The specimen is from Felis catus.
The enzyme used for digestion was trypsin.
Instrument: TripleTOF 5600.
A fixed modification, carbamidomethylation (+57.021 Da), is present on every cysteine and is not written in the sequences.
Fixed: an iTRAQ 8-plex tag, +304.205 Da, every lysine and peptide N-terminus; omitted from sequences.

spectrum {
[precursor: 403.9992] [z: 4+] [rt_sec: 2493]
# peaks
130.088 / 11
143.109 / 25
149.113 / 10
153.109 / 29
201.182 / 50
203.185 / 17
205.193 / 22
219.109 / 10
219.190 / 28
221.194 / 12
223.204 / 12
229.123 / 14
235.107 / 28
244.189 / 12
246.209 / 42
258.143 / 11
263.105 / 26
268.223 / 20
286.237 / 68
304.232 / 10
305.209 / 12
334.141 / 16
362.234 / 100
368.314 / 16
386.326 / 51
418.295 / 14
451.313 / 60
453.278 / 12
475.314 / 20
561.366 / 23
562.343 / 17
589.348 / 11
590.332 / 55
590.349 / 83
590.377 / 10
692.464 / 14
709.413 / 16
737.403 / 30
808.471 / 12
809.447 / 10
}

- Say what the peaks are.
  451.313,y1 +K
692.464,y3 +LQ
362.234,b1 +G
475.314,b2 +L
590.349,b3 +D
737.403,b4 +F
561.366,y2-H2O
562.343,a3
709.413,a4
305.209,cleaved tag

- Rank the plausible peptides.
  GLDFALLQK (confidence 99%)